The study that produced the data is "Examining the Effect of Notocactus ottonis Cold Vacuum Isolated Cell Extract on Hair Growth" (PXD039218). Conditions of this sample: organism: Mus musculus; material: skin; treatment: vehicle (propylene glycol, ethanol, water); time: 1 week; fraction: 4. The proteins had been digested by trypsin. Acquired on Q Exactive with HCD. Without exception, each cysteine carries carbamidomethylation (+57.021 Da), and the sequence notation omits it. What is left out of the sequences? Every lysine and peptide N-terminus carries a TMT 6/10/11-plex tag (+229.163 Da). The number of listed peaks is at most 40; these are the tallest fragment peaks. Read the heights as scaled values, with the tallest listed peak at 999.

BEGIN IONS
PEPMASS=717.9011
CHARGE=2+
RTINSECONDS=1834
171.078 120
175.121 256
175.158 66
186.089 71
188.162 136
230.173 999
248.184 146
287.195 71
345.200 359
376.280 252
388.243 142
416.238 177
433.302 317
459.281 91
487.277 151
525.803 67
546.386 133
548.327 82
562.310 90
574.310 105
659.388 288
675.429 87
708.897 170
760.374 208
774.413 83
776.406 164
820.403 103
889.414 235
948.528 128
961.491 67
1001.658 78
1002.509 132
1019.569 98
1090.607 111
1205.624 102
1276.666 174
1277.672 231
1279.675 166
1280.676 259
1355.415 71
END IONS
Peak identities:
ion	m/z
y1+	376.280
y2+	433.302
y3+	546.386
y4+	675.429
y7+	948.528
y8+	1019.569
y9+	1090.607
b1+	345.200
b2+	416.238
b3+	487.277
b4+	574.310
b6+	760.374
b7+	889.414
b8+	1002.509
a2+	388.243
a3+	459.281
precursor-H2O++	708.897
intact tag	230.173
Candidates, best first:
1. DAASGEEIGK: confident
Modified residues: only the fixed ones
Formula: C55[13C]8H105N13[15N]2O22
Calculated monoisotopic mass: 1433.7768 Da
Matched intensity: 57%
Bonds covered: 8 of 9
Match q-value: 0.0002
Protein: Thimet oligopeptidase (Thop1, Q8C1A5)
Stretches of unproven order: G5-E6